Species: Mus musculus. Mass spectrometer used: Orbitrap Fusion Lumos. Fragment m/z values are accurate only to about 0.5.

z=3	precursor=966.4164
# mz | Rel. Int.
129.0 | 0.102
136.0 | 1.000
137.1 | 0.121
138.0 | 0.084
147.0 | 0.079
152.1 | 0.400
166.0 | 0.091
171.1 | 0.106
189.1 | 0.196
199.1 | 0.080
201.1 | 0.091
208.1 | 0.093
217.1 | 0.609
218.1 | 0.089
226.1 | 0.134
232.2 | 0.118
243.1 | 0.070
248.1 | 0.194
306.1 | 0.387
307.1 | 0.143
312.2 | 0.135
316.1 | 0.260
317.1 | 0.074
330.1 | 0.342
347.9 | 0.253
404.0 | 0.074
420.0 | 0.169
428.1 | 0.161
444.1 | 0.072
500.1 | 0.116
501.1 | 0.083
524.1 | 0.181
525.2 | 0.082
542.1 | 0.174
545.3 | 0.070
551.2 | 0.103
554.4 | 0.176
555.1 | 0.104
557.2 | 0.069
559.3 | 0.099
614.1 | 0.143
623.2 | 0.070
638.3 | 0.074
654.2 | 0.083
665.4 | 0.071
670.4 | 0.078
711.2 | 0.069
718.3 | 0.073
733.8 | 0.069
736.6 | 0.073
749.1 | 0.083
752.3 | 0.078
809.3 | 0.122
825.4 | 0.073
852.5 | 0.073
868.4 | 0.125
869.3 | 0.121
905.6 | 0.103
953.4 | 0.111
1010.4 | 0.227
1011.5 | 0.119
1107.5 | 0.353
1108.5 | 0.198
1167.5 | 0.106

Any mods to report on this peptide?
Affirmative: phosphorylation on S11.

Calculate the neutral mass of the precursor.
Neutral mass: 2896.227 Da; formula: (m/z − 1.00728) × 3.

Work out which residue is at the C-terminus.
Lysine, symbol K.

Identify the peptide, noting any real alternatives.
SEVVEDEGPRS[Phospho]PVAEEPGGSGSNSSETK (secure)

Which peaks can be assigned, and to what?
b2 = 217.1, y12 = 1107.5, b6^2+ = 330.1, b3 = 316.1, y11 = 1010.4, y12 isotope = 1108.5, a2 or y3^2+ = 189.1, y2 = 248.1, y12^2+ = 554.4, y8 = 809.3, y11 isotope = 1011.5, y10 = 953.4, b11-98 = 1167.5, y5 = 551.2, y1-18 = 129.0, b4^2+ = 208.1, y1 = 147.0, y7 = 752.3, b14-98^2+ = 718.3, y6 = 665.4

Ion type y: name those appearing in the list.
y1, y2, y5, y6, y7, y8, y10, y11 and y12.

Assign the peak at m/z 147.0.
At m/z 147.0: y1, corresponding to the last residue (K), charge 1+.

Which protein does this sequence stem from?
SH3 domain-binding protein 5-like (Sh3bp5l, Q99LH9), residues 20 to 47.